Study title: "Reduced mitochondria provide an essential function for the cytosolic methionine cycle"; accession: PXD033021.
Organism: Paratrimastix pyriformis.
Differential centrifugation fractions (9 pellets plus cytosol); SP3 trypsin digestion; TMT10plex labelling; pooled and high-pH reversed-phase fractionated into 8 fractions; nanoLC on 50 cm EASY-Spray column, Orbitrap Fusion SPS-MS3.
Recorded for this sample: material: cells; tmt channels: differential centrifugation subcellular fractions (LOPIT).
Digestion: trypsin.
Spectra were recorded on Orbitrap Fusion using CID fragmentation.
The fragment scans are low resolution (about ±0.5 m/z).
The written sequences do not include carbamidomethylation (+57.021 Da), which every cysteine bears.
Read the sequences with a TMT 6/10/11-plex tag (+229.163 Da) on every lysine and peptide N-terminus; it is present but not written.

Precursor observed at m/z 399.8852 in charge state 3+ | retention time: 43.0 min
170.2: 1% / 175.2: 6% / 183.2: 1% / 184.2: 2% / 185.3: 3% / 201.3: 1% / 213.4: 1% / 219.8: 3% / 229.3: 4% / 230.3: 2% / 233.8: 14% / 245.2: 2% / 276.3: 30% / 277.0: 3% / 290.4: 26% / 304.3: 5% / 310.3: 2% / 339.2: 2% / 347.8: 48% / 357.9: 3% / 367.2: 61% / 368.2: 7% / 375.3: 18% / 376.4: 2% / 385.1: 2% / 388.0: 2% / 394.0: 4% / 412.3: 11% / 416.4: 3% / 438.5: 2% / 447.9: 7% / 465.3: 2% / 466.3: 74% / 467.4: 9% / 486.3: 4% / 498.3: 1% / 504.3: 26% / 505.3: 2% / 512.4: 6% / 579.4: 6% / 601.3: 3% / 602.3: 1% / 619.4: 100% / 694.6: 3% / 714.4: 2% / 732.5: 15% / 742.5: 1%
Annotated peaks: 175.2: y1 +R | 304.3: y2 +E | 375.3: y3 +A | 504.3: y4 +E | 619.4: y5 +D | 732.5: y6 +L | 416.4: y7++ +V | 184.2: b1++ +H | 466.3: b2 +V | 233.8: b2++ | 579.4: b3 +L | 290.4: b3++ | 694.6: b4 +D | 347.8: b4++ | 412.3: b5++ +E | 447.9: b6++ +A | 512.4: b7++ +E | 486.3: y4-H2O | 601.3: y5-H2O | 376.4: y3 iso1 | 467.4: b2 iso1 | 505.3: y4 iso1 | 602.3: y5-H2O iso1
Proposed sequence: HVLDEAER
Probability correct: 99%
Lower-ranked matches: nothing close
Formula: C48[13C]4H85N14[15N]O17
Precursor mass error: -1.2 ppm
Cleavages seen: 7 of 7
Protein: CCT-beta (PAPYR_4665, A0ABQ8UPV6)
Protein positions: 375-382
Organism: Paratrimastix pyriformis